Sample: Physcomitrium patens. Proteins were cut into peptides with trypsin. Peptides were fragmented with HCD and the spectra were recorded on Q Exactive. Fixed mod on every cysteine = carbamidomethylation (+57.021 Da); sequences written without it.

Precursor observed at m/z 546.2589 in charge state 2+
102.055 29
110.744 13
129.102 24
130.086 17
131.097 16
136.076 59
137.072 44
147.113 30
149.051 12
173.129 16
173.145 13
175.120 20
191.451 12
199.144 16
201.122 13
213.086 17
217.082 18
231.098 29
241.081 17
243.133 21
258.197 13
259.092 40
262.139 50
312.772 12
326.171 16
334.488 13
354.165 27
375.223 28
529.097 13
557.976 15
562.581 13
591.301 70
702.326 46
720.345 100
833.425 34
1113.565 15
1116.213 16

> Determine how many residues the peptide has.
Residue count: 9.

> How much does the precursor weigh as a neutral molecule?
A neutral mass of 1090.503 Da follows from (m/z − 1.00728) × 2.

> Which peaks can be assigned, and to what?
102.06 (a1), 129.10 (y1-H2O), 130.09 (y1-NH3), 147.11 (y1), 217.08 (internal-ES), 231.10 (a2), 241.08 (b2-H2O), 243.13 (internal-EI), 259.09 (b2), 262.14 (y2), 354.17 (b3-H2O), 375.22 (y3), 591.30 (y5), 702.33 (y6-H2O), 720.35 (y6), 833.43 (y7)

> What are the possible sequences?
EEIESELDK [0.99]

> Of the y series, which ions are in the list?
y1, y2, y3, y5, y6 and y7.

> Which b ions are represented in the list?
b2.